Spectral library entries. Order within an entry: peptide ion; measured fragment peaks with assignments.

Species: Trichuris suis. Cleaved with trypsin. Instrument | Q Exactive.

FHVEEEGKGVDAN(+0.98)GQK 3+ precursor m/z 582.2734
1. peak 129.102 100 "y1-H2O"
2. peak 130.087 13 "y1-NH3"
3. peak 136.076 6
4. peak 141.102 5
5. peak 147.113 20 "y1"
6. peak 166.061 8
7. peak 167.118 3
8. peak 169.098 3
9. peak 175.120 5
10. peak 183.113 2
11. peak 186.088 3
12. peak 186.124 11
13. peak 201.124 4
14. peak 209.019 5
15. peak 209.043 3
16. peak 209.140 4
17. peak 212.120 3
18. peak 222.125 2
19. peak 226.156 4
20. peak 229.119 4
21. peak 237.135 4
22. peak 240.135 11
23. peak 241.083 2
24. peak 257.138 8 "a2"
25. peak 258.145 4 "y2-NH3"
26. peak 260.142 3
27. peak 268.108 12
28. peak 283.176 10
29. peak 285.134 35 "b2"
30. peak 332.193 9 "y3"
31. peak 332.231 3
32. peak 370.246 3
33. peak 384.204 8 "b3"
34. peak 411.271 3
35. peak 429.282 39
36. peak 459.235 3 "y9^2+"
37. peak 472.325 3
38. peak 487.747 3 "y10^2+"
39. peak 518.255 6 "y5"
40. peak 526.256 3
41. peak 528.763 4
42. peak 533.251 4 "y15^3+"
43. peak 574.307 3
44. peak 601.370 2
45. peak 617.286 3
46. peak 629.402 5
47. peak 633.282 9 "y6"
48. peak 672.307 3 "y13-H2O^2+"
49. peak 681.312 5 "y13^2+"
50. peak 718.358 3
51. peak 730.845 4 "y14^2+"
52. peak 731.345 5 "y14^2+ isotope"
53. peak 736.377 6
54. peak 758.439 5
55. peak 772.351 3 "y8-NH3"
56. peak 785.418 13
57. peak 789.373 16 "y8"
58. peak 795.345 6
59. peak 799.387 2
60. peak 817.390 5
61. peak 905.516 18
62. peak 906.356 4
63. peak 923.404 10
64. peak 1036.549 11
Confidence: 0.95

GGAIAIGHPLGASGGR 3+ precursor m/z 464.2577
1. peak 101.071 7
2. peak 102.055 9
3. peak 104.053 11
4. peak 110.072 57 "immonium H"
5. peak 112.087 7 "immonium R-NH3"
6. peak 120.081 87
7. peak 127.051 15
8. peak 129.102 62
9. peak 130.087 19
10. peak 136.076 28
11. peak 141.066 13
12. peak 145.061 22
13. peak 147.059 9
14. peak 147.113 31
15. peak 157.134 38
16. peak 158.093 14 "a3"
17. peak 167.093 23
18. peak 172.116 7
19. peak 173.056 17
20. peak 175.119 62 "y1"
21. peak 178.061 10
22. peak 185.128 19
23. peak 186.088 20 "b3"
24. peak 195.088 29
25. peak 199.108 8
26. peak 217.137 17
27. peak 218.151 16
28. peak 221.128 8
29. peak 227.102 7
30. peak 229.130 8
31. peak 233.165 7
32. peak 258.157 9
33. peak 271.177 16
34. peak 288.203 48
35. peak 308.172 8 "int. IGH"
36. peak 322.174 15
37. peak 351.214 15
38. peak 379.210 10 "int. AIGH"
39. peak 399.237 8
40. peak 399.728 8
41. peak 417.246 38
42. peak 437.250 7
43. peak 454.723 8
44. peak 504.246 13
45. peak 519.289 6
46. peak 524.283 8
47. peak 546.290 8
48. peak 546.800 10 "y12^2+"
49. peak 562.299 7
50. peak 564.315 35
51. peak 572.351 14
52. peak 580.305 7
53. peak 585.234 11
54. peak 609.229 22
55. peak 617.336 9 "y7"
56. peak 635.317 7
57. peak 643.341 27
58. peak 668.337 11
59. peak 682.352 20
60. peak 701.396 8
61. peak 714.389 100 "y8"
62. peak 734.458 14
63. peak 744.389 18
64. peak 908.473 7 "y10"
Confidence: 0.99

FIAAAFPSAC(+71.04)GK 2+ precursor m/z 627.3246
1. peak 87.100 6
2. peak 101.071 7
3. peak 102.055 5
4. peak 104.053 4
5. peak 110.072 58
6. peak 115.087 5 "int. AA-CO"
7. peak 120.081 100 "immonium F"
8. peak 126.055 4
9. peak 129.065 4
10. peak 129.102 31 "y1-H2O"
11. peak 130.087 15 "y1-NH3"
12. peak 136.076 29
13. peak 143.082 7 "int. AA"
14. peak 147.113 21 "y1"
15. peak 157.134 7 "int. IA-CO"
16. peak 166.061 9
17. peak 175.119 16
18. peak 183.149 5
19. peak 185.128 6 "int. IA"
20. peak 185.166 7
21. peak 191.118 4 "int. AF-CO"
22. peak 199.181 9
23. peak 201.123 5
24. peak 204.134 4 "y2"
25. peak 209.140 6
26. peak 213.087 4
27. peak 214.119 16 "int. AAA"
28. peak 219.113 4 "int. AF"
29. peak 219.149 6
30. peak 220.109 6
31. peak 223.156 4
32. peak 233.165 95 "a2"
33. peak 235.122 7
34. peak 237.135 15
35. peak 238.118 4 "int. PSA-H2O"
36. peak 244.166 7
37. peak 245.128 5 "int. FP"
38. peak 251.150 5
39. peak 256.130 6 "int. PSA"
40. peak 258.145 5
41. peak 261.160 39 "b2"
42. peak 290.147 6
43. peak 332.197 25 "b3"
44. peak 333.195 12
45. peak 361.189 8 "int. AAAF"
46. peak 378.180 27 "y3"
47. peak 384.201 5
48. peak 390.197 5
49. peak 402.180 6
50. peak 403.235 5 "b4"
51. peak 409.219 5
52. peak 430.173 6 "int. PSAC(+71.04)"
53. peak 449.220 13 "y4"
54. peak 505.207 4
55. peak 536.249 8 "y5"
56. peak 596.321 4
57. peak 615.294 4 "y6-H2O"
58. peak 633.303 82 "y6"
59. peak 762.359 4 "y7-H2O"
60. peak 780.369 20 "y7"
61. peak 851.410 13 "y8"
62. peak 852.403 8
63. peak 922.451 11 "y9"
64. peak 993.483 20 "y10"
Confidence: 0.90

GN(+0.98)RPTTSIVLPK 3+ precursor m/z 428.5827
1. peak 100.113 3
2. peak 100.487 4
3. peak 101.108 5 "immonium K"
4. peak 110.072 5
5. peak 112.087 3 "immonium R-NH3"
6. peak 116.070 4
7. peak 120.081 9
8. peak 127.051 3
9. peak 129.069 3
10. peak 129.102 20 "y1-H2O"
11. peak 130.086 7 "y1-NH3"
12. peak 136.076 3
13. peak 145.061 3 "a2"
14. peak 147.113 16 "y1"
15. peak 148.173 3
16. peak 171.113 3
17. peak 173.129 18 "int. SI-CO"
18. peak 175.119 7
19. peak 185.165 12 "int. IV-CO"
20. peak 201.123 8 "int. SI"
21. peak 211.144 3 "int. LP"
22. peak 213.160 9 "int. IV"
23. peak 226.155 15 "y2-H2O"
24. peak 244.166 100 "y2"
25. peak 250.135 3
26. peak 255.146 3
27. peak 264.133 2 "b5^2+"
28. peak 283.141 3
29. peak 288.205 3
30. peak 300.192 9 "int. SIV"
31. peak 305.650 4 "b6-H2O^2+"
32. peak 327.214 3
33. peak 329.158 13 "b3"
34. peak 331.156 3
35. peak 349.167 2 "b7-H2O^2+"
36. peak 357.251 18 "y3"
37. peak 382.704 6
38. peak 396.701 3
39. peak 456.318 22 "y4"
40. peak 472.286 3
41. peak 499.262 5 "a5"
42. peak 509.246 11 "b5-H2O"
43. peak 527.256 9 "b5"
44. peak 564.309 3
45. peak 569.404 7 "y5"
46. peak 571.359 3
47. peak 584.283 3
48. peak 600.309 5 "a6"
49. peak 610.295 8 "b6-H2O"
50. peak 611.310 3
51. peak 628.309 5 "b6"
52. peak 653.306 3
53. peak 656.432 7 "y6"
54. peak 671.312 5
55. peak 672.402 8
56. peak 679.315 3
57. peak 687.337 10
58. peak 697.326 14 "b7-H2O"
59. peak 715.334 17 "b7"
60. peak 725.429 3
61. peak 729.425 4
62. peak 743.441 20
63. peak 800.427 6 "a8"
64. peak 828.419 5 "b8"
Confidence: 0.95

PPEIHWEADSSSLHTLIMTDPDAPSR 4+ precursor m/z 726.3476
1. peak 199.108 9
2. peak 211.143 6
3. peak 213.087 12 "int. DP"
4. peak 213.158 7
5. peak 244.166 7
6. peak 251.149 7 "int. IH"
7. peak 259.093 20
8. peak 321.664 22 "y6^2+"
9. peak 324.151 7 "b3"
10. peak 326.169 7
11. peak 342.180 8 "y3-NH3"
12. peak 359.204 17 "y3"
13. peak 373.204 7
14. peak 380.692 8 "b6^2+"
15. peak 430.242 80 "y4"
16. peak 437.239 9 "b4"
17. peak 445.215 17 "b7^2+"
18. peak 445.710 6
19. peak 480.734 7 "b8^2+"
20. peak 529.575 7 "b14^3+"
21. peak 529.916 9
22. peak 538.245 8 "b9^2+"
23. peak 545.268 19 "y5"
24. peak 546.283 7
25. peak 548.590 7
26. peak 548.923 8
27. peak 557.258 23
28. peak 563.261 13 "b15^3+"
29. peak 574.299 32 "b5"
30. peak 595.289 8
31. peak 642.321 100 "y6"
32. peak 650.782 9
33. peak 654.326 10
34. peak 659.791 10 "b12-H2O^2+"
35. peak 708.317 12
36. peak 757.344 11 "y7"
37. peak 760.358 7
38. peak 786.863 8
39. peak 787.352 6
40. peak 793.867 8 "b14^2+"
41. peak 794.370 11 "b14^2+ isotope"
42. peak 796.357 7
43. peak 799.348 6
44. peak 822.389 8
45. peak 835.385 18 "b15-H2O^2+"
46. peak 844.390 16 "b15^2+"
47. peak 858.394 19 "y8"
48. peak 876.484 14
49. peak 889.408 6 "b7"
50. peak 891.929 14 "b16-H2O^2+"
51. peak 900.525 9
52. peak 900.933 10 "b16^2+"
53. peak 901.418 9
54. peak 933.506 26
55. peak 934.492 13
56. peak 957.471 12 "b17^2+"
57. peak 989.434 25 "y9"
58. peak 1080.577 19
59. peak 1102.524 20 "y10"
60. peak 1215.607 11 "y11"
61. peak 1216.578 7
62. peak 1316.650 9 "y12"
63. peak 1317.614 6
64. peak 1449.673 8 "b13"
Confidence: 0.99